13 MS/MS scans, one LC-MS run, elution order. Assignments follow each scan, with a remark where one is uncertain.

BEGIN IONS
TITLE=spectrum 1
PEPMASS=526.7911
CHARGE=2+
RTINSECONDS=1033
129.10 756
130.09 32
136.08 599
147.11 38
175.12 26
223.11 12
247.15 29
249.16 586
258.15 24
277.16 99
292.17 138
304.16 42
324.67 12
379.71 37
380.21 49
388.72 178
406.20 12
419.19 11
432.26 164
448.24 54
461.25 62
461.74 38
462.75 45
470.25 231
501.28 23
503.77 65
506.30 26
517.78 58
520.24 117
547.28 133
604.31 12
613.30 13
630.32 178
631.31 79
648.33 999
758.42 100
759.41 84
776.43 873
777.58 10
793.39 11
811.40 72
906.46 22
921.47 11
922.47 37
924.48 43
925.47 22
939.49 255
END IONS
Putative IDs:
1. IYKTDREK	confident
Calculated monoisotopic mass: 1051.5662 Da
From protein: Ubiquitin-conjugating enzyme E2 D2 (UBE2D2, P62837)
Order not fixed by the main ion series: R6-E7
Fragment matches: y1-H2O at 129.10; y1-NH3 at 130.09; Y immonium at 136.08; y1 at 147.11; a2 at 249.16; y2-H2O at 258.15; b2 at 277.16; internal-YK at 292.17; y5²⁺ at 324.67; y6-H2O²⁺ at 379.71; y6²⁺ at 388.72; y3 at 432.26; y7-H2O²⁺ at 461.25; y7-NH3²⁺ at 461.74; y7²⁺ at 470.25; internal-KTDR at 501.28; b4 at 506.30; precursor-H2O²⁺ at 517.78; y4 at 547.28; y5-H2O at 630.32; y5 at 648.33; y6-H2O at 758.42; y6 at 776.43; y7-NH3 at 922.47; y7 at 939.49

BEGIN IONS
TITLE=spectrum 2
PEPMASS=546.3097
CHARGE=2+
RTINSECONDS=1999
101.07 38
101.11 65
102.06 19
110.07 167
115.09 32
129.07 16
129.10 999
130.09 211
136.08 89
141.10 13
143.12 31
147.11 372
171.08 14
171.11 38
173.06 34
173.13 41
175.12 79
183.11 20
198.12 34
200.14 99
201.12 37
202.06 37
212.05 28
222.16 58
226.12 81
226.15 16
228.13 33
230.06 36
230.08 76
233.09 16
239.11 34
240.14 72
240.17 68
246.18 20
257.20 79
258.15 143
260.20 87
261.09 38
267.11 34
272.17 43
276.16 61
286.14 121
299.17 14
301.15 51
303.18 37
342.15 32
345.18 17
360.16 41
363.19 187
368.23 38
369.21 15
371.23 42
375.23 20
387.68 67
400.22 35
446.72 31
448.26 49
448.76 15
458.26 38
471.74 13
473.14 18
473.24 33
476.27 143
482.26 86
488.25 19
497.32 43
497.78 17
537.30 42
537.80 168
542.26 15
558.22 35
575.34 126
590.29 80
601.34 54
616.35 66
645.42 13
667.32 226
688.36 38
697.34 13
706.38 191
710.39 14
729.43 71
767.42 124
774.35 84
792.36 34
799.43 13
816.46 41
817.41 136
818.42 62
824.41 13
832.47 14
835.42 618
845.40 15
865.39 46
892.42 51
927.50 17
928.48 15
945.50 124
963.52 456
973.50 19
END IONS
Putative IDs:
1. KKEMVLSEK	confident
Calculated monoisotopic mass: 1090.6056 Da
From protein: Dolichyl-diphosphooligosaccharide--protein glycosyltransferase subunit MAGT1 (MAGT1, Q9H0U3)
Order not fixed by the main ion series: none
Fragment matches: a1 at 101.11; E immonium at 102.06; y1-H2O at 129.10; y1-NH3 at 130.09; y1 at 147.11; internal-LS-CO at 173.13; internal-LS-H2O at 183.11; internal-LS at 201.12; internal-EM-CO at 233.09; b2-NH3 at 240.17; b2 at 257.20; y2-H2O at 258.15; internal-EM at 261.09; y2 at 276.16; internal-EMV-H2O at 342.15; y3-H2O at 345.18; internal-EMV at 360.16; y3 at 363.19; b3-H2O at 368.23; b3-NH3 at 369.21; b7-NH3²⁺ at 400.22; y4-H2O at 458.26; internal-EMVL at 473.24; y4 at 476.27; y8²⁺ at 482.26; internal-KEMV at 488.25; precursor-H2O²⁺ at 537.30; precursor-NH3²⁺ at 537.80; y5 at 575.34; b5 at 616.35; y6-H2O at 688.36; y6 at 706.38; b6 at 729.43; b7 at 816.46; y7-H2O at 817.41; y7 at 835.42; b8-H2O at 927.50; b8-NH3 at 928.48; b8 at 945.50; y8 at 963.52

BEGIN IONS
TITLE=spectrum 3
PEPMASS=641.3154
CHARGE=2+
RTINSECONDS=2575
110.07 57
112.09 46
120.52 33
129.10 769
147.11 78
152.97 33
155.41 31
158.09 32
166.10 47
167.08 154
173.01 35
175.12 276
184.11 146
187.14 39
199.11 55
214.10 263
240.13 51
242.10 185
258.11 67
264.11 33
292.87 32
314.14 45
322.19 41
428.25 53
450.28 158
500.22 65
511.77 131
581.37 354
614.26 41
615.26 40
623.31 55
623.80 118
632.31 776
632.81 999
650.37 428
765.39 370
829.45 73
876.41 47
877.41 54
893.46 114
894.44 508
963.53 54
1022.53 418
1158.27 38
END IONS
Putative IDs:
1. QMKEDAEKFR	confident
Calculated monoisotopic mass: 1280.6183 Da
Order not fixed by the main ion series: Q1-M2, A6-E7
Fragment matches: R-NH3 immonium at 112.09; y1-NH3 at 158.09; y1 at 175.12; b2-H2O at 242.10; y2 at 322.19; y3 at 450.28; b4-NH3 at 500.22; y8²⁺ at 511.77; b5-H2O at 614.26; b5-NH3 at 615.26; precursor-H2O²⁺ at 632.31; precursor-NH3²⁺ at 632.81; y5 at 650.37; y6 at 765.39; y7-H2O at 876.41; y7-NH3 at 877.41; y7 at 894.44; y8 at 1022.53

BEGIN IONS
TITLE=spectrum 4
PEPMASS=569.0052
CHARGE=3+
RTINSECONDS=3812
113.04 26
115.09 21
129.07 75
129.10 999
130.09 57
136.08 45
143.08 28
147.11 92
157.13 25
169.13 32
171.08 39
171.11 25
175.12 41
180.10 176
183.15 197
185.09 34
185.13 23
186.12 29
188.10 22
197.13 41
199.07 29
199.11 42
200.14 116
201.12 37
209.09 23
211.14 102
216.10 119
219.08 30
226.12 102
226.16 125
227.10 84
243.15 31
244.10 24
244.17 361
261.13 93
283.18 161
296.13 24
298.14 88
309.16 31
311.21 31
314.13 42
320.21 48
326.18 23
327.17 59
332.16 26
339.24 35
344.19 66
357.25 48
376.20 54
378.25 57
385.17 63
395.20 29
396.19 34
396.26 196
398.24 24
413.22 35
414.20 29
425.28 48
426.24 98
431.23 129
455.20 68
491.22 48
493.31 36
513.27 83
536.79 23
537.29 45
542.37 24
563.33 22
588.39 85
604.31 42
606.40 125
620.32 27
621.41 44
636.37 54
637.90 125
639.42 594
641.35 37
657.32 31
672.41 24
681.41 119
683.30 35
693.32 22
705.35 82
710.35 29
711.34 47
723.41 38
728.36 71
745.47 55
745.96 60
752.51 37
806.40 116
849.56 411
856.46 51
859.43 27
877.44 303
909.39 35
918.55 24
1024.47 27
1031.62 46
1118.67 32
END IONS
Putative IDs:
1. TNKSPEAKPLPGKLPK	confident
Calculated monoisotopic mass: 1703.9934 Da
From protein: 28S rRNA (cytosine(4447)-C(5))-methyltransferase (NOP2, P46087)
Order not fixed by the main ion series: T1-N2, P5-E6, G12-K13
Fragment matches: y1-H2O at 129.10; y1-NH3 at 130.09; y1 at 147.11; a2 at 188.10; b2-NH3 at 199.07; b2 at 216.10; y2-H2O at 226.16; y2 at 244.17; internal-PGK at 283.18; internal-SPE-H2O at 296.13; internal-PEA at 298.14; internal-SPE at 314.13; y6²⁺ at 320.21; b3-H2O at 326.18; b3-NH3 at 327.17; y3-H2O at 339.24; b3 at 344.19; y3 at 357.25; internal-SPEA at 385.17; internal-LPGK at 396.26; b4-H2O at 413.22; b4-NH3 at 414.20; y8²⁺ at 425.28; internal-PEAK at 426.24; b4 at 431.23; internal-PLPGK at 493.31; y5 at 542.37; precursor-NH3³⁺ at 563.33; internal-PLPGKL at 606.40; internal-PEAKPL at 636.37; y12²⁺ at 637.90; y6 at 639.42; b6 at 657.32; y13-H2O²⁺ at 672.41; y13²⁺ at 681.41; b7-H2O at 710.35; b7-NH3 at 711.34; b7 at 728.36; y14²⁺ at 745.47; y7 at 752.51; y8 at 849.56; b8 at 856.46

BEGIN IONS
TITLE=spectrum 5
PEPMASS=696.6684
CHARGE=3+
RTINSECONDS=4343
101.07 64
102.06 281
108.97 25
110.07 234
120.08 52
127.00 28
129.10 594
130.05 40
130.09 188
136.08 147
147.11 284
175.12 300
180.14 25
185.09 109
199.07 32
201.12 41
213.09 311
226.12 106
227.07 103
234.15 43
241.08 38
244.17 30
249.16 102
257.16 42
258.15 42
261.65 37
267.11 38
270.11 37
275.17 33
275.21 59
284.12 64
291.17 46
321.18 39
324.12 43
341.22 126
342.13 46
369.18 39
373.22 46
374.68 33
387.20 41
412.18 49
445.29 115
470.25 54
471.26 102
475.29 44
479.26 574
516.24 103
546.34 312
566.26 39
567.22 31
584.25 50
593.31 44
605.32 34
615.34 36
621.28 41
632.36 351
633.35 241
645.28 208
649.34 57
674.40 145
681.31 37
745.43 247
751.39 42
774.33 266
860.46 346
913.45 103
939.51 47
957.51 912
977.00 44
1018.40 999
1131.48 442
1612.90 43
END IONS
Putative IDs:
1. RTEEEEEDLPDAQTAAKR	confident
Calculated monoisotopic mass: 2086.9767 Da
From protein: Regulator of G-protein signaling 10 (RGS10, O43665)
Order not fixed by the main ion series: R1-E3, E7-D8, A15-K17
Fragment matches: Q immonium at 101.07; E immonium at 102.06; y1 at 175.12; internal-PD-CO at 185.09; internal-PD at 213.09; internal-PDA at 284.12; y7²⁺ at 373.22; b3 at 387.20; internal-PDAQ at 412.18; y4 at 445.29; y9-H2O²⁺ at 470.25; y9²⁺ at 479.26; b4 at 516.24; y5 at 546.34; b5 at 645.28; y6 at 674.40; y7 at 745.43; b6 at 774.33; y8 at 860.46; y9-H2O at 939.51; y9 at 957.51; b8 at 1018.40; b9 at 1131.48

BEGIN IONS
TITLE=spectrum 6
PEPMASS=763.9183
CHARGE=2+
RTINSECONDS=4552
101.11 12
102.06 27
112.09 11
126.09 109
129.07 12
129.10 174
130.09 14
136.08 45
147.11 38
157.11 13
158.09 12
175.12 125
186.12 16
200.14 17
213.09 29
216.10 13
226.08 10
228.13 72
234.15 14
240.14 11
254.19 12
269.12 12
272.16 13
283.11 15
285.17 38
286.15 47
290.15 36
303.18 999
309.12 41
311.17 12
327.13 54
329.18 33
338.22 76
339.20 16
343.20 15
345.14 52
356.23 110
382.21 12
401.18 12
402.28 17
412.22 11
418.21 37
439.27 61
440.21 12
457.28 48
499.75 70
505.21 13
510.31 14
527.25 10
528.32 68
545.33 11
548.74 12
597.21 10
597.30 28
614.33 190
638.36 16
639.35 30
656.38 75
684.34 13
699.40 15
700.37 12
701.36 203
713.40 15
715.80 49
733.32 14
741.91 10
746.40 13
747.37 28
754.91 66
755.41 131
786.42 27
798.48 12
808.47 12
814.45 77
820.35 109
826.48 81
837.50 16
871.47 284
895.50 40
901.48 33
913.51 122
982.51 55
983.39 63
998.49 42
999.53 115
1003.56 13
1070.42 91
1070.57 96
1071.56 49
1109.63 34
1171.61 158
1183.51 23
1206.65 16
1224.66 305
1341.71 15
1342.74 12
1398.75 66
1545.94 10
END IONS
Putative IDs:
1. KGK(+42.01)TAQGLSPVDQR	likely
2. (+42.01)-KGKTAQGLSPVDQR	unlikely
From protein: E3 ubiquitin-protein ligase TRIM33 (TRIM33, Q9UPN9)
Fragment matches (first sequence): a1 at 101.11; R-NH3 immonium at 112.09; K(ac)-NH3 immonium at 126.09; y1-H2O at 157.11; y1-NH3 at 158.09; y1 at 175.12; b2 at 186.12; internal-GK(+42.01)-CO at 200.14; internal-GK(+42.01) at 228.13; internal-K(+42.01)T at 272.16; y2-H2O at 285.17; y2-NH3 at 286.15; y2 at 303.18; internal-GK(+42.01)T-H2O at 311.17; internal-GK(+42.01)T at 329.18; b3-H2O at 338.22; b3-NH3 at 339.20; internal-K(+42.01)TA at 343.20; b3 at 356.23; y3-NH3 at 401.18; y3 at 418.21; b4-H2O at 439.27; internal-PVDQ at 440.21; b4 at 457.28; b5-H2O at 510.31; b5 at 528.32; y5-NH3 at 597.30; y5 at 614.33; b6-H2O at 638.36; b6-NH3 at 639.35; b6 at 656.38; y6-NH3 at 684.34; y6 at 701.36; b7 at 713.40; precursor-H2O²⁺ at 754.91; precursor-NH3²⁺ at 755.41; b8-H2O at 808.47; y7 at 814.45; b8 at 826.48; y8 at 871.47; b9-H2O at 895.50; b9 at 913.51; y9-NH3 at 982.51; y9 at 999.53; y10 at 1070.57; b11 at 1109.63; y11 at 1171.61; b12-H2O at 1206.65; b12 at 1224.66; y12 at 1341.71; y13 at 1398.75

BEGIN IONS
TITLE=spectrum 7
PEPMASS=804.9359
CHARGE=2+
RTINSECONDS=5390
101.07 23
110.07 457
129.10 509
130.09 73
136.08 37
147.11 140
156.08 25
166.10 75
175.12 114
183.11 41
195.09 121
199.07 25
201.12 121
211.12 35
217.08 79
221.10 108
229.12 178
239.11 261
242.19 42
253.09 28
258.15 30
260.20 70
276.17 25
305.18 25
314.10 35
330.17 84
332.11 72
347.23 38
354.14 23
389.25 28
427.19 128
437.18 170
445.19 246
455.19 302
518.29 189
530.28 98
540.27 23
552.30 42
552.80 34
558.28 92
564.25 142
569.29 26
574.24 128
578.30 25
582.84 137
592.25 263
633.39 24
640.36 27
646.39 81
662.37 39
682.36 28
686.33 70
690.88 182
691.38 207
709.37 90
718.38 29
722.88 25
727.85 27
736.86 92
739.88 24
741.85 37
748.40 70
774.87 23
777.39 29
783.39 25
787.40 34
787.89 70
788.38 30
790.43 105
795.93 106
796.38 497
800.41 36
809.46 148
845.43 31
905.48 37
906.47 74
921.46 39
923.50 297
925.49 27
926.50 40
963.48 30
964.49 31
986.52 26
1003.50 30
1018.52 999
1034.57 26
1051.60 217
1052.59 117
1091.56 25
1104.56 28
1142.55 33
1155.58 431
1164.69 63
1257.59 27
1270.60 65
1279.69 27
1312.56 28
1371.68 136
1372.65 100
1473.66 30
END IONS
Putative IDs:
1. LDTDLKNYKGNSIK	confident
Calculated monoisotopic mass: 1607.8519 Da
From protein: COP9 signalosome complex subunit 1 (GPS1, Q13098)
Order not fixed by the main ion series: G10-N11
Fragment matches: y1-H2O at 129.10; y1-NH3 at 130.09; Y immonium at 136.08; y1 at 147.11; a2 at 201.12; b2 at 229.12; y2-H2O at 242.19; y2 at 260.20; internal-DTD-H2O at 314.10; b3 at 330.17; internal-DTD at 332.11; y3 at 347.23; b4-H2O at 427.19; b4 at 445.19; y5 at 518.29; a5 at 530.28; b5-H2O at 540.27; b5 at 558.28; y10²⁺ at 582.84; y11²⁺ at 640.36; y6 at 646.39; y12-NH3²⁺ at 682.36; y12²⁺ at 690.88; y12²⁺+i at 691.38; b13-H2O²⁺ at 722.88; y13-NH3²⁺ at 739.88; y13²⁺ at 748.40; b7-NH3 at 783.39; precursor-H2O²⁺ at 795.93; b7 at 800.41; y7 at 809.46; y8-H2O at 905.48; y8-NH3 at 906.47; y8 at 923.50; b8 at 963.48; b8+i at 964.49; y9-NH3 at 1034.57; y9 at 1051.60; b9 at 1091.56; y10 at 1164.69; y11 at 1279.69
Probable co-eluting peptide: HTTDHPMQC(+57.02)ILTR, 2+, precursor 805.38. Ions: y1 at 175.12; b2 at 239.11; y2 at 276.17; y3 at 389.25; b4 at 455.19; b5 at 592.25; y5 at 662.37; y6 at 790.43; y7 at 921.46; y8 at 1018.52; y9 at 1155.58; y10 at 1270.60

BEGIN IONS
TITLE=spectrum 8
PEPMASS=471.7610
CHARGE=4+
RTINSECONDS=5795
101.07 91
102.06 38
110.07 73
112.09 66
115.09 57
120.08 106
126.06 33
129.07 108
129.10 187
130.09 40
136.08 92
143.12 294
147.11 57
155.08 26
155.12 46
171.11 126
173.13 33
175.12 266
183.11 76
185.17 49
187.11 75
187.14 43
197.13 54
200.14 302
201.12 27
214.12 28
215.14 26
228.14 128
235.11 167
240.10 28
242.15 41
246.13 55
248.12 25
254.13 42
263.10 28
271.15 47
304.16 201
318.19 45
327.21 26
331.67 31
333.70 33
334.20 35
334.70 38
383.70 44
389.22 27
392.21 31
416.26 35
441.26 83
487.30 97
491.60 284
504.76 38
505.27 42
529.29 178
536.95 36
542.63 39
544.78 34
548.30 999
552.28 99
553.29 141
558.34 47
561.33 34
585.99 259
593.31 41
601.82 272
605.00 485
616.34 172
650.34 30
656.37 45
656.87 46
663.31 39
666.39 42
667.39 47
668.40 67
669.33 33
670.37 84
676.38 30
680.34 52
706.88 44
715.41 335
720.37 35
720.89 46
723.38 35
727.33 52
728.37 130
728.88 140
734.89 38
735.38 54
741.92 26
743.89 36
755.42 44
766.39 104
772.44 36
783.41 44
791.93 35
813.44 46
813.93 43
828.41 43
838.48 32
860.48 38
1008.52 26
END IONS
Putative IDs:
1. AGLGLGGRPPPQPPREER	confident
Calculated monoisotopic mass: 1883.0126 Da
From protein: Uncharacterized protein C1orf122 (C1orf122, Q6ZSJ8)
Order not fixed by the main ion series: G6-R8, P11-Q12, P13-E16
Fragment matches: a2 at 101.07; E immonium at 102.06; R-NH3 immonium at 112.09; b2 at 129.07; internal-GL-CO at 143.12; internal-GL at 171.11; y1 at 175.12; internal-GLG at 228.14; b3 at 242.15; internal-GGR at 271.15; y2 at 304.16; y6-NH3²⁺ at 383.70; y6²⁺ at 392.21; y13³⁺ at 491.60; y8²⁺ at 504.76; y8²⁺+i at 505.27; y14³⁺ at 529.29; y9-NH3²⁺ at 544.78; y15³⁺ at 548.30; y9²⁺ at 553.29; y16³⁺ at 585.99; y10-NH3²⁺ at 593.31; y10²⁺ at 601.82; y17³⁺ at 605.00; y5-NH3 at 669.33; y13-NH3²⁺ at 728.37; y13-NH3²⁺+i at 728.88; y6-NH3 at 766.39; y6 at 783.41; y8 at 1008.52

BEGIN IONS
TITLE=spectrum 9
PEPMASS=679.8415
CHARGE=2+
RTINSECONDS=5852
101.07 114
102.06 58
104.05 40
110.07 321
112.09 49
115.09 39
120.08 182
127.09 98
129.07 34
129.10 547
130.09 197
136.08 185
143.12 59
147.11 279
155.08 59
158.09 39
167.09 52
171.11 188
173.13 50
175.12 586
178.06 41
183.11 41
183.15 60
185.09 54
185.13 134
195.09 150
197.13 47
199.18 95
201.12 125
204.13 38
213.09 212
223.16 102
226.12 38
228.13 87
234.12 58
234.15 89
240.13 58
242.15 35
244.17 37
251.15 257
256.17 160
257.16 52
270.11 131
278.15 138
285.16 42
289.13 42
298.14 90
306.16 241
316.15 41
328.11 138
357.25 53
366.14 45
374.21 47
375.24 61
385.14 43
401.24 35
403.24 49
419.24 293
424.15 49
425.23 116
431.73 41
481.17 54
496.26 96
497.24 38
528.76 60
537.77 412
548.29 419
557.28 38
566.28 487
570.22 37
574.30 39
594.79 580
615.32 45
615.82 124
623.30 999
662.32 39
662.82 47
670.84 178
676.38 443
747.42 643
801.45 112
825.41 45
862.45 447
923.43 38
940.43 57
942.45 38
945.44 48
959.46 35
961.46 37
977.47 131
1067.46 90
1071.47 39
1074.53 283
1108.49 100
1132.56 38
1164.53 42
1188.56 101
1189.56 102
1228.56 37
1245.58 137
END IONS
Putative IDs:
1. LGGGPDDAKEIMR	confident
Calculated monoisotopic mass: 1357.6660 Da
From protein: RAC-gamma serine/threonine-protein kinase (AKT3, Q9Y243)
Order not fixed by the main ion series: none
Fragment matches: E immonium at 102.06; M immonium at 104.05; R-NH3 immonium at 112.09; internal-GP-CO at 127.09; a2 at 143.12; internal-GP at 155.08; y1-NH3 at 158.09; b2 at 171.11; y1 at 175.12; internal-PD-CO at 185.09; internal-PD at 213.09; b3 at 228.13; a4 at 257.16; internal-GPD at 270.11; b4 at 285.16; y2-NH3 at 289.13; y2 at 306.16; internal-PDD at 328.11; y6²⁺ at 374.21; internal-GPDD at 385.14; y3 at 419.24; y7²⁺ at 431.73; b6 at 497.24; y9-H2O²⁺ at 528.76; y9²⁺ at 537.77; y4 at 548.29; y10-H2O²⁺ at 557.28; y10²⁺ at 566.28; y11²⁺ at 594.79; y12²⁺ at 623.30; precursor-H2O²⁺ at 670.84; y5 at 676.38; y6 at 747.42; y7 at 862.45; b10 at 940.43; y8-H2O at 959.46; y8 at 977.47; y9 at 1074.53; y12-NH3 at 1228.56; y12 at 1245.58

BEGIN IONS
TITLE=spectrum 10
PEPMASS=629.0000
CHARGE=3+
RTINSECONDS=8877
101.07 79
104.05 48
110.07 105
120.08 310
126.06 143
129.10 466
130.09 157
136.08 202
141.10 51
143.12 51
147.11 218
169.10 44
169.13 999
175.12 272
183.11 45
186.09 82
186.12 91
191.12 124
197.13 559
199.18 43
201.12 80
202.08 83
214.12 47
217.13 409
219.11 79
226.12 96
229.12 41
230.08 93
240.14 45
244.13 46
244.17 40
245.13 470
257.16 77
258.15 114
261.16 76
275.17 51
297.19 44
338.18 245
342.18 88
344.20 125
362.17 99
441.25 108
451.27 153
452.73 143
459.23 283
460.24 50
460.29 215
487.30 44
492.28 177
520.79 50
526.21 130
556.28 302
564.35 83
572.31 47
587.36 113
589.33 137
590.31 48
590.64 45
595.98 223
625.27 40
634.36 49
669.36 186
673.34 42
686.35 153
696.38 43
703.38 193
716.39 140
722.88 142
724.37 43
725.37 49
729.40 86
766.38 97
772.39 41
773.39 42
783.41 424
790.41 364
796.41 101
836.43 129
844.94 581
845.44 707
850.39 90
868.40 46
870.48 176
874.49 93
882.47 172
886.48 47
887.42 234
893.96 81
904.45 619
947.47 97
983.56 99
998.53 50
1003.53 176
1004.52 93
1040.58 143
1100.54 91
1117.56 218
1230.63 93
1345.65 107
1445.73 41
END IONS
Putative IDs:
1. VPPFVDLNVNSNEGKQK	confident
Calculated monoisotopic mass: 1883.9741 Da
From protein: ATP-dependent RNA helicase DDX18 (DDX18, Q9NVP1)
Order not fixed by the main ion series: G14-K15
Fragment matches: Q immonium at 101.07; F immonium at 120.08; y1-H2O at 129.10; y1-NH3 at 130.09; y1 at 147.11; a2 at 169.13; internal-GK at 186.12; b2 at 197.13; internal-DL-CO at 201.12; internal-NS at 202.08; internal-NV at 214.12; internal-PF-CO at 217.13; internal-DL at 229.12; internal-PF at 245.13; y2-H2O at 257.16; y2-NH3 at 258.15; y2 at 275.17; internal-PPF at 342.18; internal-PFV at 344.20; internal-FVD at 362.17; b4 at 441.25; y8²⁺ at 452.73; internal-PFVD at 459.23; y4 at 460.29; internal-PPFVD at 556.28; y5-NH3 at 572.31; y5 at 589.33; y16³⁺ at 595.98; y12²⁺ at 673.34; y6-NH3 at 686.35; y6 at 703.38; y13²⁺ at 722.88; y7-H2O at 772.39; y7-NH3 at 773.39; y7 at 790.41; y14²⁺ at 796.41; y15-NH3²⁺ at 836.43; y15²⁺ at 844.94; y15²⁺+i at 845.44; b8 at 882.47; y8-NH3 at 887.42; y8 at 904.45; y9 at 1003.53; y10-NH3 at 1100.54; y10 at 1117.56; y11 at 1230.63

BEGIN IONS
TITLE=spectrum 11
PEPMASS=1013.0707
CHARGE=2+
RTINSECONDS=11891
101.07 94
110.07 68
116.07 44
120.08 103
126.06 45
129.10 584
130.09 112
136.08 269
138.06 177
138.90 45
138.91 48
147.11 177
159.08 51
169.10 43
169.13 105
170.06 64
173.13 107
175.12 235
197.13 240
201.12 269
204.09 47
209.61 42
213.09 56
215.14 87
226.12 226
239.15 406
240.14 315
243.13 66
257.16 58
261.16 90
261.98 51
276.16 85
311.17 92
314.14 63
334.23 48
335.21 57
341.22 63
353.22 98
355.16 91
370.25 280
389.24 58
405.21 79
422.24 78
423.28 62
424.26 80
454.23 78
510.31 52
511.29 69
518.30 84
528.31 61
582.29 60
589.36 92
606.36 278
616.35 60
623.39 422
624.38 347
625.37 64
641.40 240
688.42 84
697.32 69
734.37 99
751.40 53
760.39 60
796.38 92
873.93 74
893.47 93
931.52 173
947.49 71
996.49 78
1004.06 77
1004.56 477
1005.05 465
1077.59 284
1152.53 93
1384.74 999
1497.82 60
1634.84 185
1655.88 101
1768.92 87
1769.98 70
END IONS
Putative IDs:
1. QKIASLPQEVQDVSLLEK	confident
Calculated monoisotopic mass: 2024.1154 Da
From protein: Regulation of nuclear pre-mRNA domain-containing protein 1B (RPRD1B, Q9NQG5)
Order not fixed by the main ion series: Q1-K2, A4-S5, P7-V10, Q11-D12, S14-L15
Fragment matches: a1 at 101.07; y1-H2O at 129.10; y1-NH3 at 130.09; y1 at 147.11; internal-AS at 159.08; internal-SL-CO at 173.13; internal-SL at 201.12; internal-LE-CO at 215.14; internal-PQ at 226.12; b2-H2O at 239.15; b2-NH3 at 240.14; internal-LE at 243.13; b2 at 257.16; y2 at 276.16; b3-NH3 at 353.22; internal-PQE at 355.16; b3 at 370.25; y3 at 389.24; b4-H2O at 423.28; b4-NH3 at 424.26; internal-PQEV at 454.23; b5-H2O at 510.31; b5-NH3 at 511.29; b5 at 528.31; internal-PQEVQ at 582.29; y5 at 589.36; b6-H2O at 623.39; b6 at 641.40; y6 at 688.42; internal-PQEVQD at 697.32; y8 at 931.52; precursor-H2O²⁺ at 1004.06; precursor-NH3²⁺ at 1004.56; b10-NH3 at 1077.59; y12 at 1384.74; y13 at 1497.82; y15 at 1655.88

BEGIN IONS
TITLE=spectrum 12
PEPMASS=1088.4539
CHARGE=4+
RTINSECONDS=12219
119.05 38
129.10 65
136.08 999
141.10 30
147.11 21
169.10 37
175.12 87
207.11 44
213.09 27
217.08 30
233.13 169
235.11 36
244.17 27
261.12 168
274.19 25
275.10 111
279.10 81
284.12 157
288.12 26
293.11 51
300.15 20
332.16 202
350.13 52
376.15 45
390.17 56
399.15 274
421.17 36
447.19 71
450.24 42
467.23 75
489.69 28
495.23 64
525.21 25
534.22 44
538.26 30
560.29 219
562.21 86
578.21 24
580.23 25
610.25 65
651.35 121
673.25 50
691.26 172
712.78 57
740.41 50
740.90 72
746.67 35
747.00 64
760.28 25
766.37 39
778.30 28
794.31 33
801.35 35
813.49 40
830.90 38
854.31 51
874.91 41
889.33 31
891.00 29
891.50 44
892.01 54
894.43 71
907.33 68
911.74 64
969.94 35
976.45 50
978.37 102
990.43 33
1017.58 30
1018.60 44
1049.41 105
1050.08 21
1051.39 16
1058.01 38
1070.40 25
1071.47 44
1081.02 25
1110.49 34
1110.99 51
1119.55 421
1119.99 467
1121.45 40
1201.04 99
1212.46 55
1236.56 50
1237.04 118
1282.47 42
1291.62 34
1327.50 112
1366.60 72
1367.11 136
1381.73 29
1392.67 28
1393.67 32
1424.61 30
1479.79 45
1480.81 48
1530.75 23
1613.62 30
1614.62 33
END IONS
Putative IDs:
1. (+42.01)-SYPADDYESEAAYDPYAYPSDYDMHTGDPKQDLAYER	confident
Calculated monoisotopic mass: 4349.7808 Da
From protein: Eukaryotic translation initiation factor 3 subunit L (EIF3L, Q9Y262)
Order not fixed by the main ion series: S1-Y2, A4-D6, E8-S9, E10-D14, P15-Y16, P19-D21, Y22-D23, M24-H25, G27-D28, P29-K30, Y35-E36
Fragment matches: Y immonium at 136.08; y1 at 175.12; y4-NH3²⁺ at 261.12; b2-H2O at 275.10; internal-PAD at 284.12; internal-SEA at 288.12; b2 at 293.11; internal-DLA at 300.15; internal-YPA at 332.16; internal-AYD at 350.13; internal-YDP at 376.15; b3 at 390.17; internal-PADD at 399.15; internal-AAYD at 421.17; internal-YPAD at 447.19; y3 at 467.23; internal-PYAY at 495.23; y4 at 538.26; y9²⁺ at 560.29; internal-PADDY at 562.21; internal-PSDYD at 578.21; y5 at 651.35; b6-H2O at 673.25; b6 at 691.26; y19³⁺ at 746.67; y6 at 766.37; y14²⁺ at 830.90; b7 at 854.31; y7 at 894.43; y16²⁺ at 969.94; b9 at 1070.40; y19-H2O²⁺ at 1110.49; y19-NH3²⁺ at 1110.99; y20²⁺ at 1201.04; y21²⁺ at 1236.56; y11 at 1291.62; y23²⁺ at 1366.60; y23²⁺+i at 1367.11; y12 at 1392.67; y12+i at 1393.67

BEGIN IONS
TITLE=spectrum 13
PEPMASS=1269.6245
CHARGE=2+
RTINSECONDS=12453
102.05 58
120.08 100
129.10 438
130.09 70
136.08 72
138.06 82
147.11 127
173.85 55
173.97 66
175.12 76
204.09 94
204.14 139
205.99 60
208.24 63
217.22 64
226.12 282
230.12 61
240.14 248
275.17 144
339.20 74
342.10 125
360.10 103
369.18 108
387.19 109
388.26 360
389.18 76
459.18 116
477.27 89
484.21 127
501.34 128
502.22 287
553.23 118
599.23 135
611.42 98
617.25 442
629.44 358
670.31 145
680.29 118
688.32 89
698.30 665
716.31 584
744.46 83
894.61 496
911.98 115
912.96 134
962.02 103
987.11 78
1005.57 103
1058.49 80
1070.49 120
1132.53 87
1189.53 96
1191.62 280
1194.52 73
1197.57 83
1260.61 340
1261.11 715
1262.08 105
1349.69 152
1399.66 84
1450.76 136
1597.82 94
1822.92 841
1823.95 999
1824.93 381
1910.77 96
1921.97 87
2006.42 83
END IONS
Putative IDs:
1. EKEDDVPQFTSAGENFDKLLAGK	confident
Calculated monoisotopic mass: 2537.2286 Da
From protein: Cytosol aminopeptidase (LAP3, P28838)
Order not fixed by the main ion series: E1-E3, P7-Q8, S11-A12, G13-E14, N15-F16
Fragment matches: F immonium at 120.08; y1-H2O at 129.10; y1-NH3 at 130.09; y1 at 147.11; y2 at 204.14; internal-PQ at 226.12; b2-H2O at 240.14; y3 at 275.17; internal-EDD-H2O at 342.10; internal-EDD at 360.10; b3-H2O at 369.18; b3 at 387.19; y4 at 388.26; internal-EDDV at 459.18; b4-H2O at 484.21; y5 at 501.34; b4 at 502.22; b5-H2O at 599.23; b5 at 617.25; y6 at 629.44; a6 at 688.32; b6-H2O at 698.30; b6 at 716.31; y7 at 744.46; y17²⁺ at 911.98; y9 at 1005.57; b9-H2O at 1070.49; b20²⁺ at 1132.53; b10 at 1189.53; y11 at 1191.62; precursor-H2O²⁺ at 1260.61; precursor-NH3²⁺ at 1261.11; y13 at 1349.69; y14 at 1450.76; y15 at 1597.82; y17 at 1822.92

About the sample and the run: Organism: Homo sapiens. Proteins were proteolysed with trypsin. Peptide fragmentation: HCD.